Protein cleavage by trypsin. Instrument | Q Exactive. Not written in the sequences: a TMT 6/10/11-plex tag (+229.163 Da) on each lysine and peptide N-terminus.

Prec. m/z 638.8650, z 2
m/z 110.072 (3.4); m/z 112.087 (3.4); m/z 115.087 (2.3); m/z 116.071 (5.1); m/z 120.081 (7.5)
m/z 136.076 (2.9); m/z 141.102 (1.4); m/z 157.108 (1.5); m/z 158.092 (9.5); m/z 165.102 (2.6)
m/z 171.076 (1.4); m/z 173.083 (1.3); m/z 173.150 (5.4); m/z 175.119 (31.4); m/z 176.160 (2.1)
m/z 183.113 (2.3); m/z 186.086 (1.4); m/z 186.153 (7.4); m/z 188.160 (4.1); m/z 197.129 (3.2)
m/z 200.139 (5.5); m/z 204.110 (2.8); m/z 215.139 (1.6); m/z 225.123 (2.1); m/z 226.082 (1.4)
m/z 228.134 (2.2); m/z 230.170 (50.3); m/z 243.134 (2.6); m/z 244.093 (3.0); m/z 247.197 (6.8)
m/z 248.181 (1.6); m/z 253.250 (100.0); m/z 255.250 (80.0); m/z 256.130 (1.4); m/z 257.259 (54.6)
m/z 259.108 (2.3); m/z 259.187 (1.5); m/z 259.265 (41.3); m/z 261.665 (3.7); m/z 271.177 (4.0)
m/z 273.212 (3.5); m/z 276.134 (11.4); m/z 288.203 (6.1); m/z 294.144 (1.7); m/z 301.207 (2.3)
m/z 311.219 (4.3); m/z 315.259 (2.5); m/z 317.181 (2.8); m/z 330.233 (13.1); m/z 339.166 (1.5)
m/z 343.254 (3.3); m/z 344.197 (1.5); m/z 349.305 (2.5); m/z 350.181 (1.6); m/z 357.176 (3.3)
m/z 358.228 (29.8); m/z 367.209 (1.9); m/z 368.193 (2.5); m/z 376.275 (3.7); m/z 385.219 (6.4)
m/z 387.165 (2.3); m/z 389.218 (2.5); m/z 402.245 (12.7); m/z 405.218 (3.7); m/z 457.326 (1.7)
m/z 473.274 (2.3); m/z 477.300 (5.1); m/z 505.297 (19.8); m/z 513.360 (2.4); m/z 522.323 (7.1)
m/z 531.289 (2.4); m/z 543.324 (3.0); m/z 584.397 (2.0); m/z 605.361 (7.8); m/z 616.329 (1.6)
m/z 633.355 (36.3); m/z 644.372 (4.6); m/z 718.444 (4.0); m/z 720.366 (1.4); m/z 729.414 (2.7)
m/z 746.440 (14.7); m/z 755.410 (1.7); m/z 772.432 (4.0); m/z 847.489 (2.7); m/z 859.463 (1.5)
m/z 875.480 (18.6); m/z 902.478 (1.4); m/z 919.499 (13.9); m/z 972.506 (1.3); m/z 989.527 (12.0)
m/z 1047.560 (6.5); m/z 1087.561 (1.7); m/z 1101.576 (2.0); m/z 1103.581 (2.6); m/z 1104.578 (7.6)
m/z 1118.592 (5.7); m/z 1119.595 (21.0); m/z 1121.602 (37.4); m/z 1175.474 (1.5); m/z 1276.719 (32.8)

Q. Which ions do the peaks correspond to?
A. y1 +R at 175.119, y2 +L at 288.203, y3 +N at 402.245, y4 +E at 531.289, y5 +L at 644.372, y6 +Q at 772.432, y7 +F at 919.499, b1 +Q at 358.228, b2 +F at 505.297, b3 +Q at 633.355, b4 +L at 746.440, b5 +E at 875.480, b6 +N at 989.527, y1-H2O at 157.108, y1-NH3 at 158.092, y2-NH3 at 271.177, y3-NH3 at 385.219, y6-NH3 at 755.410, y7-NH3 at 902.478, b3-NH3 at 616.329, b4-NH3 at 729.414, b6-NH3 at 972.506, a1 at 330.233, a2 at 477.300, a3 at 605.361, a4 at 718.444, a5 at 847.489, p at 1276.719, int LEN-H2O at 339.166, int LEN at 357.176, int FQL at 389.218, immonium R-NH3 at 112.087, immonium F at 120.081, tag ion at 230.170

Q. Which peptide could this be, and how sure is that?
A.
#1 QFQLENLR | 99%